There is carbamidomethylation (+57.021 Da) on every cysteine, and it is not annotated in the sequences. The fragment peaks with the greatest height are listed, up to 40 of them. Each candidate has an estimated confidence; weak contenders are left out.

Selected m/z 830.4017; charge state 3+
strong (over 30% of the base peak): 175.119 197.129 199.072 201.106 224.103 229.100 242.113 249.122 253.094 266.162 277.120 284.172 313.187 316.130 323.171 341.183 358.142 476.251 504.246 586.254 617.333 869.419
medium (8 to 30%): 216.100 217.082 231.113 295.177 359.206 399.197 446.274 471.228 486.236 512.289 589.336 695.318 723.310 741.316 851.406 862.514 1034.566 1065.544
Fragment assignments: 284.172 (y2 +HK), 399.197 (y3 +D), 512.289 (y4 +L), 869.419 (y7 +PME), 1065.544 (y9 +PV), 242.113 (b3 +PGS), 341.183 (b4 +V), 504.246 (b5 +Y), 617.333 (b6 +I), 266.162 (y2-H2O), 851.406 (y7-H2O), 224.103 (b3-H2O), 323.171 (b4-H2O), 486.236 (b5-H2O), 313.187 (a4), 476.251 (a5), 589.336 (a6), 358.142 (internal-PME), 471.228 (internal-PMEL), 586.254 (internal-PMELD), 723.310 (internal-PMELDH)
Leading candidate: PGSVYIWEFESEPVPMELDHK, 0.90
Mods: none | Precursor mass error: +8.5 ppm | Matched intensity: 60% | Backbone bonds with an ion: 9 of 20 | Protein: 5'-nucleotidase (CHLRE_03g180450v5, A0A2K3DXP6) | Precursor neutral mass: 2488.183 Da | Termini: one end was not made by the enzyme | Order not fixed by the main ion series: P1-S3, W7-E12, P13-V14, P15-E17, H20-K21

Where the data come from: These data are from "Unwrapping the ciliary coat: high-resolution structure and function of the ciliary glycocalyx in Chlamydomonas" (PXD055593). Source species: Chlamydomonas reinhardtii. Sample conditions: strain: M32; genotype: wild type; material: isolated cilia. Digestion protease: trypsin. Spectra were recorded on Q Exactive HF using HCD fragmentation.